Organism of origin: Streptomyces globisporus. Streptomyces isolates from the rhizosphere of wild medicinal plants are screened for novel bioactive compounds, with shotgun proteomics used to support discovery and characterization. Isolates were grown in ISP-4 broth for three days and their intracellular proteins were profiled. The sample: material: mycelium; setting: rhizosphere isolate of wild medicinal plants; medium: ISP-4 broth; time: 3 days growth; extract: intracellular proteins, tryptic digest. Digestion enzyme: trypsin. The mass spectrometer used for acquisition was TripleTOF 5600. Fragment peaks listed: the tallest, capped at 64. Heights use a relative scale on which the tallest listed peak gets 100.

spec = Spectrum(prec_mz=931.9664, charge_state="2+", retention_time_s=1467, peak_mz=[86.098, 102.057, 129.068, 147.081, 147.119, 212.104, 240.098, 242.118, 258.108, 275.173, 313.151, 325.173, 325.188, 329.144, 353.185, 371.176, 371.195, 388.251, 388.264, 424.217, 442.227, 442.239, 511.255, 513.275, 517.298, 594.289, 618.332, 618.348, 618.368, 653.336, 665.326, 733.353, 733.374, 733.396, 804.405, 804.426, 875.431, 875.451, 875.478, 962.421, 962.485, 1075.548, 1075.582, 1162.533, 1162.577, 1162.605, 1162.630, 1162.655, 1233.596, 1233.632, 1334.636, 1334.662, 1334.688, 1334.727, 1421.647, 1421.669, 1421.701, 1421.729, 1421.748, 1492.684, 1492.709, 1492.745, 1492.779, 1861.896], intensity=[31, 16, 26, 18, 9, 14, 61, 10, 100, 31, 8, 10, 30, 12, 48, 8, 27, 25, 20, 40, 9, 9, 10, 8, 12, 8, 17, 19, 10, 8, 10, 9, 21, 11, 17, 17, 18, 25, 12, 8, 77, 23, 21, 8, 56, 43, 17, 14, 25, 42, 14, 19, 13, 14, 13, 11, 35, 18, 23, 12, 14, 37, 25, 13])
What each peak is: 275.173 = y(3)+, 388.251 = y(4)+, 517.298 = y(5)+, 618.348 = y(6)+, 733.374 = y(7)+, 804.405 = y(8)+, 875.451 = y(9)+, 962.485 = y(10)+, 1075.548 = y(11)+, 1162.605 = y(12)+, 1233.632 = y(13)+, 1334.688 = y(14)+, 1421.701 = y(15)+, 1492.745 = y(16)+, 258.108 = b(2)+, 371.195 = b(3)+, 442.227 = b(4)+, 240.098 = b(2)-H2O+, 353.185 = b(3)-H2O+, 424.217 = b(4)-H2O+, 511.255 = b(5)-H2O+, 86.098 = L/I immonium
Leading candidate: EQIASTASISAADTEIGAK (0.99)
PTMs: none
Protein match: Chaperonin GroEL (groL, A0A423V5M7)
Position in protein: 141-159
Organism: Streptomyces globisporus